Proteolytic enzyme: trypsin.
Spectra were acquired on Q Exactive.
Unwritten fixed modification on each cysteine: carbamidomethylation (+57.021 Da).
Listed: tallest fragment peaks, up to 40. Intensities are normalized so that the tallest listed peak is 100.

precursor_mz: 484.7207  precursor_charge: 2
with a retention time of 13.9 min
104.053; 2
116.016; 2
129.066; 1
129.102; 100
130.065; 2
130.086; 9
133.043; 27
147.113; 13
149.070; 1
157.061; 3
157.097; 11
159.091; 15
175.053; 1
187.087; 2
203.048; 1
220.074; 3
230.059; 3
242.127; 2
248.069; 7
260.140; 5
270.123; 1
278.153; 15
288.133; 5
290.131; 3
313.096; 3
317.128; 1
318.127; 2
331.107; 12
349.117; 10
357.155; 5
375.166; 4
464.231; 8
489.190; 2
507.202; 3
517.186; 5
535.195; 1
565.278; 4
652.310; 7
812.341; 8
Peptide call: GVCSTWMK, probability 99%
Chemical formula: C41H65N11O12S2
Mass error: +1.3 ppm
Explained intensity: 91%
Bond coverage: 6 of 7
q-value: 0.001
Neutral mass: 967.427 Da
Peaks accounted for:
104.053	immonium M
129.102	a(2)
130.086	y(1)-NH3
133.043	immonium C(cam)
147.113	y(1)
157.097	b(2)
159.091	immonium W
220.074	internal CS-CO
230.059	internal CS-H2O
248.069	internal CS
260.140	y(2)-H2O
270.123	internal TW-H2O
278.153	y(2)
288.133	internal TW
290.131	internal WM-CO
317.128	b(3)
318.127	internal WM
331.107	internal CST-H2O
349.117	internal CST
357.155	internal STW-H2O
375.166	internal STW
464.231	y(3)
535.195	internal CSTW
565.278	y(4)
652.310	y(5)
812.341	y(6)